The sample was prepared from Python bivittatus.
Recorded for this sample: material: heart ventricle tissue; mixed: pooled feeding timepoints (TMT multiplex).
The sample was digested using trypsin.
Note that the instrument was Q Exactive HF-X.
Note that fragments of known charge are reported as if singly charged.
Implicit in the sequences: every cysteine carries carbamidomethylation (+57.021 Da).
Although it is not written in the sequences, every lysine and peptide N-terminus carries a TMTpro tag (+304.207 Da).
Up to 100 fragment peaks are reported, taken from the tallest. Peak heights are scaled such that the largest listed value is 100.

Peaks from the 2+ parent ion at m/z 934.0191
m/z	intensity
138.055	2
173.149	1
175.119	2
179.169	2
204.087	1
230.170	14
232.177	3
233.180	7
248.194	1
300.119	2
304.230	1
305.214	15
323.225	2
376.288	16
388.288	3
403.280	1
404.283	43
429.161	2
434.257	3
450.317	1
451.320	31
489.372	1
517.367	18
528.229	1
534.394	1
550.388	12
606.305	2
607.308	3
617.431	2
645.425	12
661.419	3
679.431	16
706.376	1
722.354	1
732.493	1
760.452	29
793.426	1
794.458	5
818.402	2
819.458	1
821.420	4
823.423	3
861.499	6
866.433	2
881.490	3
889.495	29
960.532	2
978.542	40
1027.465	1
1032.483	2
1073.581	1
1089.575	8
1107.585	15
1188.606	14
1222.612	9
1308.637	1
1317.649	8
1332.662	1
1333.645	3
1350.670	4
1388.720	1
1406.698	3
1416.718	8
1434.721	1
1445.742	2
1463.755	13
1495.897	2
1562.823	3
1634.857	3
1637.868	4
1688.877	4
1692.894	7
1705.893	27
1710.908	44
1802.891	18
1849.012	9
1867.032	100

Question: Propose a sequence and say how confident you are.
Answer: {"VLQDEPSDEVK": "confident"}

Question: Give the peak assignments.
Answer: y1 at 451.320, y2 at 550.388, y3 at 679.431, y4 at 794.458, y5 at 881.490, y6 at 978.542, y7 at 1107.585, y8 at 1222.612, y9 at 1350.670, y10 at 1463.755, b1 at 404.283, b2 at 517.367, b3 at 645.425, b4 at 760.452, b5 at 889.495, b7 at 1073.581, b8 at 1188.606, b9 at 1317.649, b10 at 1416.718, y3-H2O at 661.419, y6-H2O at 960.532, y7-H2O at 1089.575, y9-H2O at 1332.662, y9-NH3 at 1333.645, y10-H2O at 1445.742, a1 at 376.288, a2 at 489.372, a3 at 617.431, a5 at 861.499, a10 at 1388.720, precursor at 1867.032, PSD internal at 300.119, DEPS internal at 429.161, PSDEV internal at 528.229, intact tag at 305.214